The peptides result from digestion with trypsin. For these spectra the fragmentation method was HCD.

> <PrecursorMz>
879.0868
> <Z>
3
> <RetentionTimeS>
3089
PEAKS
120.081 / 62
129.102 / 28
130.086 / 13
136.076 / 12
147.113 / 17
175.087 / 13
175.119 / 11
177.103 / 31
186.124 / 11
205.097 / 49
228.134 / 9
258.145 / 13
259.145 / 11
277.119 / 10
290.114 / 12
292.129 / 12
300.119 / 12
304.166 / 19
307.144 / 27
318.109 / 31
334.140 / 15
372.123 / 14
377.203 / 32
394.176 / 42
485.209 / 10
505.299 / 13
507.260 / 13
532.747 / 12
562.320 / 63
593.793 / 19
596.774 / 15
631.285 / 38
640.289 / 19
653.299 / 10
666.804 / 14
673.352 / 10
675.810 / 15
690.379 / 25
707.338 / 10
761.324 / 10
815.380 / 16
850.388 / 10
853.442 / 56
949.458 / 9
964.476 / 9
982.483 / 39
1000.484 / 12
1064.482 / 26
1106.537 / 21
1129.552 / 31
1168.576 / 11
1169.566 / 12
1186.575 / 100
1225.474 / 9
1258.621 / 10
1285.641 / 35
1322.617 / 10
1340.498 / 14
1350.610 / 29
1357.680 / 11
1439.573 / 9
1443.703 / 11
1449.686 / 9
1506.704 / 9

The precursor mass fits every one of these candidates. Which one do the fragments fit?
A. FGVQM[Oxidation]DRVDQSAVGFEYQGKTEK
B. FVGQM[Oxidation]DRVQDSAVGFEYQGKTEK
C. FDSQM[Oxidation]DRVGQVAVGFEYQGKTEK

A, sequence FGVQM[Oxidation]DRVDQSAVGFEYQGKTEK.

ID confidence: 0.99
Fragment annotation: y1 +K 147.113 | y3 +TE 377.203 | y4 +K 505.299 | y5 +G 562.320 | y6 +Q 690.379 | y7 +Y 853.442 | y8 +E 982.483 | y9 +F 1129.552 | y10 +G 1186.575 | y10^2+ 593.793 | y11 +V 1285.641 | y13 +SA 1443.703 | b2 +FG 205.097 | b3 +V 304.166 | b7 850.388 | b8 +V 949.458 | b9 +D 1064.482 | b9^2+ 532.747 | b10^2+ +Q 596.774 | b11^2+ +S 640.289 | b12 +A 1350.610 | b12^2+ 675.810 | b13 +V 1449.686 | b14 +G 1506.704 | y1-18 129.102 | y1-17 130.086 | y2-18 258.145 | y6-17 673.352 | y8-18 964.476 | b9-64 1000.484 | b11-18^2+ 631.285 | b12-18^2+ 666.804 | a2 177.103 | a12 1322.617 | internal-GK 186.124 | internal-VQ 228.134 | internal-FE 277.119 | internal-YQ 292.129 | internal-GFE 334.140 | imm(F) 120.081 | imm(Y) 136.076